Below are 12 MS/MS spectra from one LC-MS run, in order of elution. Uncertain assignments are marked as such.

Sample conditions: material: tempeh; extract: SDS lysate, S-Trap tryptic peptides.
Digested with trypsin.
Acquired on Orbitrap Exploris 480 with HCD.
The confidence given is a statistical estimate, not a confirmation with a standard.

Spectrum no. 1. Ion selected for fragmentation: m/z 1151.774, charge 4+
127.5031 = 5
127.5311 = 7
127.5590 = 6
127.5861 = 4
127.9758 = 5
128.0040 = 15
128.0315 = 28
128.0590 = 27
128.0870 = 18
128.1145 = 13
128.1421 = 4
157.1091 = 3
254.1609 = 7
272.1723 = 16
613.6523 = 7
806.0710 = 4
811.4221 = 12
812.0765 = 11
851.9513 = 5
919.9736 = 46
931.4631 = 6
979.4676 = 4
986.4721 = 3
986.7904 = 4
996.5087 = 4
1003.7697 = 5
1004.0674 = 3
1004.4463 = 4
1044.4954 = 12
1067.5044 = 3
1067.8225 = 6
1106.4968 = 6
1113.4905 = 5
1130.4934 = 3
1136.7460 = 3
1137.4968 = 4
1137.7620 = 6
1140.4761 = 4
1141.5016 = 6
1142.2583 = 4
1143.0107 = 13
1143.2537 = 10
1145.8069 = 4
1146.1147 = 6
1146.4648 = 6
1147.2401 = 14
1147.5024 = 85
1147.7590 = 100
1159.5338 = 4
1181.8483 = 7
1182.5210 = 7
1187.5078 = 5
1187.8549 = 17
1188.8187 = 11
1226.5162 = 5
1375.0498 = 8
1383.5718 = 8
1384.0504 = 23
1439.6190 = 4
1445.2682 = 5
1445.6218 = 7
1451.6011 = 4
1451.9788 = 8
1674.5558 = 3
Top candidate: RPSHGKHEDDEDEDEEEHQPRPDHPPQRPSRPEQQEPR isolated at M+1 (toss-up); or RPSHGKHEDDEDEDEEEHQ(deam)PRPDHPPQRPSRPEQQEPR (long shot)
The 1 Da shift has two readings: isotope or deamidation.
Neutral mass: 4603.067 Da (M+1 peak)
Interpreted peaks, taking the likeliest candidate: 272.17 -> y2, 919.97 -> y15^2+, 613.65 -> y15^3+, 811.42 -> y20^3+, 1067.50 -> y26^3+, 254.16 -> b2, 127.59 -> b2^2+, 1044.50 -> b9, 1159.53 -> b10, 1451.60 -> b24^2+, 157.11 -> y1-H2O, 1141.50 -> b10-H2O

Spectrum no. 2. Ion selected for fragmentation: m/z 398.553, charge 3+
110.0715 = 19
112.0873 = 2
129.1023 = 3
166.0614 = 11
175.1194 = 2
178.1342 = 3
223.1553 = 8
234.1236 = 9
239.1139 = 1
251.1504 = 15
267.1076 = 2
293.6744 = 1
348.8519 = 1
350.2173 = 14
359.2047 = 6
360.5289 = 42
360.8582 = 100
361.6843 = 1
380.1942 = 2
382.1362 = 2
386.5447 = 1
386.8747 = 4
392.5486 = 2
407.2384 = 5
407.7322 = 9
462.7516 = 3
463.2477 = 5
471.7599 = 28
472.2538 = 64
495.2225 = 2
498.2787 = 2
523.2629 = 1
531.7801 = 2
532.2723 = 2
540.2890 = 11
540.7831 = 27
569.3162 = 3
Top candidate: LHEN(deam)IARPSR (near certain)
Chemical formula: C50H84N18O16; Neutral mass: 1192.637 Da
Interpreted peaks: 175.12 -> y1, 359.20 -> y3, 293.67 -> y5^2+, 350.22 -> y6^2+, 407.73 -> y7^2+, 472.25 -> y8^2+, 540.78 -> y9^2+, 360.86 -> y9^3+, 251.15 -> b2, 380.19 -> b3, 495.22 -> b4, 498.28 -> y4-NH3, 569.32 -> y5-NH3, 463.25 -> y8-H2O^2+, 531.78 -> y9-H2O^2+, 532.27 -> y9-NH3^2+, 223.16 -> a2, 392.55 -> prec-H2O^3+, 239.11 -> internal HE-CO, 267.11 -> internal HE, 382.14 -> internal HEN(deam), 110.07 -> Imm-H, 112.09 -> Imm-R-NH3

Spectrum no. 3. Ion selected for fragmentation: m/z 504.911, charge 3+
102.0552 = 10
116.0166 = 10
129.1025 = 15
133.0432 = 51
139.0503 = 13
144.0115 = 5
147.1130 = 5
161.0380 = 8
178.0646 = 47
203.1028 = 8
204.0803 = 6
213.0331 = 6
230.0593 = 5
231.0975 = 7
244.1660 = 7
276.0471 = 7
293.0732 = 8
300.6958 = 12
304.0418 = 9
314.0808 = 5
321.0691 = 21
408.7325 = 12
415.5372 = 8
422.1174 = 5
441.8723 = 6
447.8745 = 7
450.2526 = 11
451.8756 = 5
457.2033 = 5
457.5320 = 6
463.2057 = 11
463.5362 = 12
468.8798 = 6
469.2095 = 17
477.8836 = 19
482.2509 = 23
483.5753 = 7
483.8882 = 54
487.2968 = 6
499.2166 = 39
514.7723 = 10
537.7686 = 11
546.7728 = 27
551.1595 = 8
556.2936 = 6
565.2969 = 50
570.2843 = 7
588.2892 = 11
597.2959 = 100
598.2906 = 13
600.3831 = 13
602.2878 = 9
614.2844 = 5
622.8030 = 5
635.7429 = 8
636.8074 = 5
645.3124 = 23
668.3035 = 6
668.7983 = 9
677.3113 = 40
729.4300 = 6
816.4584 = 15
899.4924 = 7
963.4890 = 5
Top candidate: C(cam)RTEM(ox)SELRSPK isolated at M+3 (near certain)
Chemical formula: C59H104N20O22S2; Neutral mass: 1511.711 Da (M+3 peak)
Interpreted peaks: 147.11 -> y1, 244.17 -> y2, 487.30 -> y4, 600.38 -> y5, 300.70 -> y5^2+, 729.43 -> y6, 816.46 -> y7, 408.73 -> y7^2+, 963.49 -> y8, 482.25 -> y8^2+, 546.77 -> y9^2+, 597.30 -> y10^2+, 129.10 -> y1-H2O, 899.49 -> y8-CH4SO, 450.25 -> y8-CH4SO^2+, 514.77 -> y9-CH4SO^2+, 537.77 -> y9-H2O^2+, 565.30 -> y10-CH4SO^2+, 588.29 -> y10-H2O^2+, 133.04 -> a1, 102.06 -> Imm-E

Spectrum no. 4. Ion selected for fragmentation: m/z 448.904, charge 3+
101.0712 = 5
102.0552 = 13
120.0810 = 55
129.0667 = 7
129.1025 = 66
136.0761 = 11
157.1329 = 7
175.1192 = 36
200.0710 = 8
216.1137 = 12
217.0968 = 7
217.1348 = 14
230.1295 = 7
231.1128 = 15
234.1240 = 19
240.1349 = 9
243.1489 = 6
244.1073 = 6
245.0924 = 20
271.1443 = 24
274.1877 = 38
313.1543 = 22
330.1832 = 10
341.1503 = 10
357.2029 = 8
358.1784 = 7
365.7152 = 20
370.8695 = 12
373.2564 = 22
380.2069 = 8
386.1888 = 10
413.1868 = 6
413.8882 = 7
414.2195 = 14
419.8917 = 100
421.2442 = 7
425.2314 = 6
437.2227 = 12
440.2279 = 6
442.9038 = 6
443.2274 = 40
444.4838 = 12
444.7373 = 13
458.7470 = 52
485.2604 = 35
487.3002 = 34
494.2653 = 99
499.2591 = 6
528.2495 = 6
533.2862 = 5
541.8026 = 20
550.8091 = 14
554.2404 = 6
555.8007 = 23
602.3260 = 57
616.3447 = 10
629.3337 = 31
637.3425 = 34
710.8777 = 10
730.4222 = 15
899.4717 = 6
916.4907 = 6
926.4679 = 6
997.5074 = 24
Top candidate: N(-nh3)FLAGEKDNVVR (likely)
Neutral mass: 1343.690 Da
Interpreted peaks: 175.12 -> y1, 274.19 -> y2, 373.26 -> y3, 487.30 -> y4, 602.33 -> y5, 730.42 -> y6, 365.72 -> y6^2+, 916.49 -> y8, 458.75 -> y8^2+, 494.27 -> y9^2+, 550.81 -> y10^2+, 245.09 -> b2, 358.18 -> b3, 357.20 -> y6-NH3^2+, 485.26 -> y9-H2O^2+, 541.80 -> y10-H2O^2+, 341.15 -> b3-NH3, 217.10 -> a2, 330.18 -> a3, 442.90 -> prec-H2O^3+, 443.23 -> prec-NH3^3+, 101.07 -> internal AG-CO, 129.07 -> internal AG, 102.06 -> Imm-E, 120.08 -> Imm-F

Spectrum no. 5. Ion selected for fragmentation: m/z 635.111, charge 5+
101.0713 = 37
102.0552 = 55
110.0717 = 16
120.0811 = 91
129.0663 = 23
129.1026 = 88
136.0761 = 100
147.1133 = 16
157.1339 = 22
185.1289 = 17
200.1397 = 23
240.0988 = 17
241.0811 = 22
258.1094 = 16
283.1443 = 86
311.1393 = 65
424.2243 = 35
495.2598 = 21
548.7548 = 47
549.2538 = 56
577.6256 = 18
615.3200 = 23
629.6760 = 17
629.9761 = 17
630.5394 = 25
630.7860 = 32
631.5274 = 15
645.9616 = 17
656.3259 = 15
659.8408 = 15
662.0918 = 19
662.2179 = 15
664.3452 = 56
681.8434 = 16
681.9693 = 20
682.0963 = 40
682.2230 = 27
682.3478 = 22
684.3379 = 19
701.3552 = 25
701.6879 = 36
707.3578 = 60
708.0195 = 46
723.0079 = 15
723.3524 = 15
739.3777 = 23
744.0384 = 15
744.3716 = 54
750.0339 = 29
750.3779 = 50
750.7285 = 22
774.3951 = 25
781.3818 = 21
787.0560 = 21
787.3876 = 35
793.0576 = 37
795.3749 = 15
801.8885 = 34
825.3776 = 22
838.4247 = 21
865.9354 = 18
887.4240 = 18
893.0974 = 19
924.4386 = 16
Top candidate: FYLAGN(deam)QEQEFLKYQQEQGGHQSQKGK (toss-up); or FYLAGNQEQEFLKYQQEQGGHQSQKGK isolated at M+1 (long shot); or FYLAGNQ(deam)EQEFLKYQQEQGGHQSQKGK (long shot); or FYLAGNQEQ(deam)EFLKYQQEQGGHQSQKGK (long shot)
Neutral mass: 3170.519 Da
Interpreted peaks, taking the likeliest candidate: 147.11 -> y1, 656.33 -> y12^2+, 801.89 -> y14^2+, 865.94 -> y15^2+, 577.63 -> y15^3+, 615.32 -> y16^3+, 664.35 -> y17^3+, 707.36 -> y18^3+, 793.06 -> y20^3+, 893.10 -> y23^3+, 311.14 -> b2, 424.22 -> b3, 495.26 -> b4, 795.37 -> b7, 129.10 -> y1-H2O, 283.14 -> a2, 101.07 -> Imm-Q, 102.06 -> Imm-E, 110.07 -> Imm-H, 120.08 -> Imm-F, 136.08 -> Imm-Y

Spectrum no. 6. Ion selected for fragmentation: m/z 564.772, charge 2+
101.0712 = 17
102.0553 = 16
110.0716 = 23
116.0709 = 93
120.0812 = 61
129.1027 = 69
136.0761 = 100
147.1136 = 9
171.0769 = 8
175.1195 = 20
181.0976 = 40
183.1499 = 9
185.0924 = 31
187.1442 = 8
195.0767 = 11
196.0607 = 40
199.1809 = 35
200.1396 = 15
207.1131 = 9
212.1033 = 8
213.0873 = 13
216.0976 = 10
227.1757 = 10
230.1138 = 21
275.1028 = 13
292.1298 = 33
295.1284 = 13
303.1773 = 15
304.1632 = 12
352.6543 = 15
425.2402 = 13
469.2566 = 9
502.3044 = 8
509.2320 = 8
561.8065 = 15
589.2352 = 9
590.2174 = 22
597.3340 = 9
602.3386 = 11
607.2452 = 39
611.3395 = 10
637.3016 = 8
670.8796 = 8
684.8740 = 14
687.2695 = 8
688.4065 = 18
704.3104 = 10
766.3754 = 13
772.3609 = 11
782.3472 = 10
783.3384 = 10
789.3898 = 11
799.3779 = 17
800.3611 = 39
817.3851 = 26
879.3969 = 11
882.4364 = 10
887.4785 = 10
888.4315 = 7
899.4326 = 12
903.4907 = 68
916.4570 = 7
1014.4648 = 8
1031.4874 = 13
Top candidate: YQGNSGPLVN(-nh3)P (likely)
Neutral mass: 1127.529 Da
Interpreted peaks: 116.07 -> y1, 213.09 -> y2, 425.24 -> y4, 292.13 -> b2, 607.25 -> b6, 817.39 -> b8, 916.46 -> b9, 195.08 -> y2-H2O, 196.06 -> y2-NH3, 295.13 -> y3-NH3, 275.10 -> b2-NH3, 589.24 -> b6-H2O, 590.22 -> b6-NH3, 687.27 -> b7-NH3, 799.38 -> b8-H2O, 800.36 -> b8-NH3, 899.43 -> b9-NH3, 789.39 -> a8, 101.07 -> Imm-Q, 136.08 -> Imm-Y

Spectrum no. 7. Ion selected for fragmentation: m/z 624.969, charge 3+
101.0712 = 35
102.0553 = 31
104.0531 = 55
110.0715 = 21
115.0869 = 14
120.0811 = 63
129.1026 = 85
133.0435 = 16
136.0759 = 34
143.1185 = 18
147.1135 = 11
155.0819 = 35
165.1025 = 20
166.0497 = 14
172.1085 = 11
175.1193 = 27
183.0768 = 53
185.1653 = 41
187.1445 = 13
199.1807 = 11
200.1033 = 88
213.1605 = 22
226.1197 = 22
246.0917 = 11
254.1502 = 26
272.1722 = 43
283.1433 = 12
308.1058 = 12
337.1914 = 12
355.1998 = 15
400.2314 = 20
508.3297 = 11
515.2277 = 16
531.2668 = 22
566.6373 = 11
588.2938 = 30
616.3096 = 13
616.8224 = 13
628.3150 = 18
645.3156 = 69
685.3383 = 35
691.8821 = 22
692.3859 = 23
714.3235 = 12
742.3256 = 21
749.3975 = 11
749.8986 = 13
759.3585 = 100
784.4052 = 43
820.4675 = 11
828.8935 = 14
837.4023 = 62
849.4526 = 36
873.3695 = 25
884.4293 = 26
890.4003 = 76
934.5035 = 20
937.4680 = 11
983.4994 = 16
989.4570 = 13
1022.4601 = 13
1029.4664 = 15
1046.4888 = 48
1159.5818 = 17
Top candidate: AQPGVTC(cam)LGVMNGGMQPR (near certain)
Chemical formula: C76H129N25O24S3; Neutral mass: 1871.885 Da
Interpreted peaks: 175.12 -> y1, 272.17 -> y2, 400.23 -> y3, 531.27 -> y4, 588.29 -> y5, 645.32 -> y6, 759.36 -> y7, 890.40 -> y8, 1046.49 -> y10, 1159.58 -> y11, 837.40 -> y16^2+, 200.10 -> b2, 714.32 -> b7, 884.43 -> b9, 983.50 -> b10, 742.33 -> y7-NH3, 873.37 -> y8-NH3, 1029.47 -> y10-NH3, 828.89 -> y16-NH3^2+, 183.08 -> b2-NH3, 172.11 -> a2, 155.08 -> internal PG, 226.12 -> internal QP, 246.09 -> internal MN, 254.15 -> internal PGV, 283.14 -> internal QPG, 355.20 -> internal PGVT, 515.23 -> internal PGVTC(cam), 628.32 -> internal PGVTC(cam)L, 101.07 -> Imm-Q, 104.05 -> Imm-M, 133.04 -> Imm-C(cam)

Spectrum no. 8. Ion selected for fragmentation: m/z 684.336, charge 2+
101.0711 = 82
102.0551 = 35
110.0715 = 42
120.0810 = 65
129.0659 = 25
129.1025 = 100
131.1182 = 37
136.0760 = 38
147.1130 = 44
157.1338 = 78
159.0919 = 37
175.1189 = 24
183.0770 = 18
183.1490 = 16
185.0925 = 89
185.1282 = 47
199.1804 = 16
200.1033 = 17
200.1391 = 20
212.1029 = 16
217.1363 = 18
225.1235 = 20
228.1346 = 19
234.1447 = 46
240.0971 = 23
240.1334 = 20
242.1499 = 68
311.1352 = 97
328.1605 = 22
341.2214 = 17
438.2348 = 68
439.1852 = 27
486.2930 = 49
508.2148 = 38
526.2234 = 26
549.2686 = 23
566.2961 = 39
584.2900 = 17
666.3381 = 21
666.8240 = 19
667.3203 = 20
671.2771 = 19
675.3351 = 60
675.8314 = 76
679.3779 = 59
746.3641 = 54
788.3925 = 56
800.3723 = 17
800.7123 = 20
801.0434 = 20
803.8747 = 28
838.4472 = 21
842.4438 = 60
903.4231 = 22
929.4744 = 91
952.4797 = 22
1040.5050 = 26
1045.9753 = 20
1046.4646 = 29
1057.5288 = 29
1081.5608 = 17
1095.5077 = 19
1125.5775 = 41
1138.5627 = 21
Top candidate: QTWNSQHPELK (likely)
Neutral mass: 1366.657 Da
Interpreted peaks: 147.11 -> y1, 486.29 -> y4, 838.45 -> y7, 952.48 -> y8, 1138.56 -> y9, 129.10 -> y1-H2O, 212.10 -> b2-H2O, 101.07 -> a1, 675.34 -> prec-H2O^2+, 675.83 -> prec-NH3^2+, 102.06 -> Imm-E, 110.07 -> Imm-H, 159.09 -> Imm-W

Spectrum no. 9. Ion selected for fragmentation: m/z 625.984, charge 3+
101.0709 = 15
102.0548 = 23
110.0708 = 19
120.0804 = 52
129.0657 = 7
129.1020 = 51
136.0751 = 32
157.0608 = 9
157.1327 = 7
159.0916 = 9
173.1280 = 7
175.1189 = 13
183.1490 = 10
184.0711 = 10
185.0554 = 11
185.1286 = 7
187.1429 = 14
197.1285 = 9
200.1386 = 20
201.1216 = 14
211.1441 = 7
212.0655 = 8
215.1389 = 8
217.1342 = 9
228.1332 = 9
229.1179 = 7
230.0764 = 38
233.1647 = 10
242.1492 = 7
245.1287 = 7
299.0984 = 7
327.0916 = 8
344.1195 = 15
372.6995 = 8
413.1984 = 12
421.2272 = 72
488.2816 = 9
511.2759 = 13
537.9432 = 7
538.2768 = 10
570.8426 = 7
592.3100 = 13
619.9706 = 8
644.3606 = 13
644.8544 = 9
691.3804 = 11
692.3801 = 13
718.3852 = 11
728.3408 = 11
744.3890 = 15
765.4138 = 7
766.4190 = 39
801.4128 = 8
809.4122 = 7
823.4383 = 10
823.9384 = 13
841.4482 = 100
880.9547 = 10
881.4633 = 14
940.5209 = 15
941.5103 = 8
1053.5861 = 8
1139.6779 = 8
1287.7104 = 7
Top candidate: N(deam)NNPFSFLVPPKESQR isolated at M+1 (toss-up); or NNN(deam)PFSFLVPPKESQR isolated at M+1 (long shot)
Neutral mass: 1874.930 Da (M+1 peak)
Interpreted peaks, taking the likeliest candidate: 175.12 -> y1, 744.39 -> y6, 372.70 -> y6^2+, 841.45 -> y7, 421.23 -> y7^2+, 940.52 -> y8, 1053.59 -> y9, 1287.71 -> y11, 644.36 -> y11^2+, 766.42 -> y13^2+, 511.28 -> y13^3+, 823.44 -> y14^2+, 230.08 -> b2, 344.12 -> b3, 212.07 -> b2-H2O, 327.09 -> b3-NH3, 619.97 -> prec-NH3^3+, 197.13 -> internal VP, 217.13 -> internal PF-CO, 245.13 -> internal PF, 592.31 -> internal PFSFL, 691.38 -> internal PFSFLV, 101.07 -> Imm-Q, 102.05 -> Imm-E, 120.08 -> Imm-F, 692.38 -> internal PFSFLV M+1, 823.94 -> y14^2+ M+1

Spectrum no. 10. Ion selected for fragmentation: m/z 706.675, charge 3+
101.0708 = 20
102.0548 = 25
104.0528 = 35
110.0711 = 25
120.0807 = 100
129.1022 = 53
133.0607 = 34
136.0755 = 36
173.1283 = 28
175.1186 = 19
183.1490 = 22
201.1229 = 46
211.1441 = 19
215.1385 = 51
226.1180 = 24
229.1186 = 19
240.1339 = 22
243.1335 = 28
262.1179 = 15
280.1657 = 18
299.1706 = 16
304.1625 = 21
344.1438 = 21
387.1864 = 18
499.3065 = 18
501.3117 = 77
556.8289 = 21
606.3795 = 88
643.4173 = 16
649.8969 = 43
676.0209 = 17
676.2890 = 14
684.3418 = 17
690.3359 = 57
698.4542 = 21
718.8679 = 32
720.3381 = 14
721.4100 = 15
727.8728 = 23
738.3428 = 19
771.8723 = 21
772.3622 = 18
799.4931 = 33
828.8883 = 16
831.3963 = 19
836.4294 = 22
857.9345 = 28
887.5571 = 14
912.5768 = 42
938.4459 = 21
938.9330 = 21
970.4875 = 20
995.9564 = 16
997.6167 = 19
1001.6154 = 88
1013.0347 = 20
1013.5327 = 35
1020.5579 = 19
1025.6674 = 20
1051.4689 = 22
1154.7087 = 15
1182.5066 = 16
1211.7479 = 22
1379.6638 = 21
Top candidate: ELAFNYPSEMVN(deam)GVFDRK isolated at M+1 (long shot)
Neutral mass: 2117.003 Da (M+1 peak)
Interpreted peaks: 721.41 -> y6, 836.43 -> y7, 1379.66 -> y12, 690.34 -> y12^2+, 771.87 -> y13^2+, 828.89 -> y14^2+, 243.13 -> b2, 738.34 -> b6, 1051.47 -> b9, 1182.51 -> b10, 129.10 -> y1-H2O, 720.34 -> b6-H2O, 102.05 -> a1, 215.14 -> a2, 104.05 -> Imm-M, 120.08 -> Imm-F, 136.08 -> Imm-Y

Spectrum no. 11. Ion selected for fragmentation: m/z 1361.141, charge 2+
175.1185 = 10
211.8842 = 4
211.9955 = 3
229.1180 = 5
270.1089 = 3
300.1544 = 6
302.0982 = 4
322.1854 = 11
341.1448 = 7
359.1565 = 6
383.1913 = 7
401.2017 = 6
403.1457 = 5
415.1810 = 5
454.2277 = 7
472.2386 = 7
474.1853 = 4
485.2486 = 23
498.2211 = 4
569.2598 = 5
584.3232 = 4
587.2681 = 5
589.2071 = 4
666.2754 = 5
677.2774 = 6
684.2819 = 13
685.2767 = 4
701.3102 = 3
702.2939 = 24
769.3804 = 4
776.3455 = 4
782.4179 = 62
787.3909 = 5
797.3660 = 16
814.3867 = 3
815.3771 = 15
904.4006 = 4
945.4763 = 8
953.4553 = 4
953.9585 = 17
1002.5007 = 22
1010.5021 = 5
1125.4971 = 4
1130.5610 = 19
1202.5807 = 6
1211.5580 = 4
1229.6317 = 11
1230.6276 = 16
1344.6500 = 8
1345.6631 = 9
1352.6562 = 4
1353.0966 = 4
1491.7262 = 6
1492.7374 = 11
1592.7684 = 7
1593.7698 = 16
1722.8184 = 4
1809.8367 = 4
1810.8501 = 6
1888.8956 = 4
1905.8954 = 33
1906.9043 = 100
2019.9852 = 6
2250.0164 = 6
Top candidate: LDATAN(deam)DIPSETFDVQGYPTVYFR isolated at M+1 (very likely)
Chemical formula: C123H178N28O42; Neutral mass: 2720.267 Da (M+1 peak)
Interpreted peaks: 175.12 -> y1, 322.19 -> y2, 485.25 -> y3, 584.32 -> y4, 782.42 -> y6, 945.48 -> y7, 1002.50 -> y8, 1130.56 -> y9, 1229.63 -> y10, 1344.65 -> y11, 1491.73 -> y12, 1592.77 -> y13, 1905.90 -> y16, 953.46 -> y16^2+, 229.12 -> b2, 300.15 -> b3, 401.20 -> b4, 472.24 -> b5, 587.27 -> b6, 702.29 -> b7, 815.38 -> b8, 383.19 -> b4-H2O, 454.23 -> b5-H2O, 569.26 -> b6-H2O, 684.28 -> b7-H2O, 797.37 -> b8-H2O, 302.10 -> internal AN(deam)D, 359.16 -> internal DATA, 403.15 -> internal TAN(deam)D, 415.18 -> internal AN(deam)DI, 677.28 -> internal PSETFD, 953.96 -> y16^2+ M+1, 1230.63 -> y10 M+1, 1345.66 -> y11 M+1, 1492.74 -> y12 M+1, 1593.77 -> y13 M+1, 1906.90 -> y16 M+1

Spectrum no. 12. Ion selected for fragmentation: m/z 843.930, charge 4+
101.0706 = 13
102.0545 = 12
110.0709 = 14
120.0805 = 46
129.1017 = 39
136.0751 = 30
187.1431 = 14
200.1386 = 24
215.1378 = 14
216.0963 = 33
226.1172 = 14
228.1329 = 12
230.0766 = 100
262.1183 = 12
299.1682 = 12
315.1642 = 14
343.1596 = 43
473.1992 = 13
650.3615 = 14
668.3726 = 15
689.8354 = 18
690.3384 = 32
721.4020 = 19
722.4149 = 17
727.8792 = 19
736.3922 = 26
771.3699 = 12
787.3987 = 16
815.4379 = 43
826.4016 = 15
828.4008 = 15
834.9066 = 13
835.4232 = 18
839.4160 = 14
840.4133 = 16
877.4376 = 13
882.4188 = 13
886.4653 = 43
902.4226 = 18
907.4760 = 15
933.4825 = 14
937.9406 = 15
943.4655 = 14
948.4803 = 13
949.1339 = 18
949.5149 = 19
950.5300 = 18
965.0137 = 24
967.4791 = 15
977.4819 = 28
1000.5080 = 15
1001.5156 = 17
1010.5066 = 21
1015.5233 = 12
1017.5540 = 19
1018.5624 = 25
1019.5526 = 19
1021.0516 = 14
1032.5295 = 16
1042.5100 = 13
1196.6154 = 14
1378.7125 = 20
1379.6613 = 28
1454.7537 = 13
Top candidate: DNIVSSLDNVAKELAFNYPSEMVN(deam)GVFDRK (toss-up)
Neutral mass: 3371.691 Da
Interpreted peaks: 721.40 -> y6, 1379.66 -> y12, 690.34 -> y12^2+, 902.42 -> y15^2+, 937.94 -> y16^2+, 230.08 -> b2, 343.16 -> b3, 129.10 -> y1-H2O, 826.40 -> b8-H2O, 315.16 -> a3, 839.42 -> prec-H2O^4+, 102.05 -> Imm-E, 120.08 -> Imm-F, 136.08 -> Imm-Y